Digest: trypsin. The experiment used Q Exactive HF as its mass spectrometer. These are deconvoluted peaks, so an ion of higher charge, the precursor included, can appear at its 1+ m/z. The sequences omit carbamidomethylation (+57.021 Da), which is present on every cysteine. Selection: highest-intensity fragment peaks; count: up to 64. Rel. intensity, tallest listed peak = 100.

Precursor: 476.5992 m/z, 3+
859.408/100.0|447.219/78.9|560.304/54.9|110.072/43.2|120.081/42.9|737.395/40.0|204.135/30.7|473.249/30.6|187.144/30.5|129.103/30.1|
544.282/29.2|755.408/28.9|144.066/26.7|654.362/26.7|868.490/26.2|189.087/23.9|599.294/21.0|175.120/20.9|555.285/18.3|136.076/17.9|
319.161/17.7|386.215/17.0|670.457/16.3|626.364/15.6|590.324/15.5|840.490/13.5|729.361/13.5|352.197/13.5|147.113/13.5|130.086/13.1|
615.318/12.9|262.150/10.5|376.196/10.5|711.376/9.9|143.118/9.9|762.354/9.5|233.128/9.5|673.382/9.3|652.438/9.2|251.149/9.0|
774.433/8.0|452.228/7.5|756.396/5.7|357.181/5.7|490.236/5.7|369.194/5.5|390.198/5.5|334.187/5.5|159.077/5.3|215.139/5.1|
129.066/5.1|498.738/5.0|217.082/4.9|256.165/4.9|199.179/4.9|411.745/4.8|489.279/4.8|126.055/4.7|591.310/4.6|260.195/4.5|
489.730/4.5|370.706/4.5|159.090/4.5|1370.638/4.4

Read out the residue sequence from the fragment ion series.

The 3+ precursor ion, m/z 476.5992, has neutral mass 1426.776 Da.

y-ion ladder, read starting at the C-terminus, from H2O plus a proton (19.018):
y1 147.113: +128.095 = K
y2 204.135: +57.022 = G
y3 319.161: +115.026 = D
y4 390.198: +71.037 = A
y5 447.219: +57.021 = G
y6 560.304: +113.085 = L/I
y7 673.382: +113.078 = L/I
y8 774.433: +101.051 = T
MH+ minus the last y ion: 653.35 = residues not identified by this step

b series, read from the N-terminus, starting from a proton (1.007):
b? 357.181: +356.174 = residues not identified by this step
b? 555.285: +198.104 = a gap, perhaps P + T
b? 654.362: +99.077 = V
b? 755.408: +101.046 = T
b? 868.490: +113.082 = L/I

The steps fix <356.174><198.104>VTLLGADGK, where a mass stands for residues that they leave open. I and L are not distinguished.

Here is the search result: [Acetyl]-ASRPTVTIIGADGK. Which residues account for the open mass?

[Acetyl]-ASR weighs 356.181, for the gap of 356.174.
PT weighs 198.100, for the gap of 198.104.
Total: 1426.778 Da calculated, 1426.776 Da from the precursor.

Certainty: 0.99
Fragment assignments: 447.219 is y5; 560.304 is y6; 737.395 is b7-H2O; 204.135 is y2; 129.103 is y1-H2O; 755.408 is b7; 654.362 is b6; 868.490 is b8; 555.285 is b5; 319.161 is y3; 626.364 is a6; 840.490 is a8; 147.113 is y1; 130.086 is y1-NH3; 673.382 is y7; 774.433 is y8; 357.181 is b3; 369.194 is b7-H2O 2+; 390.198 is y4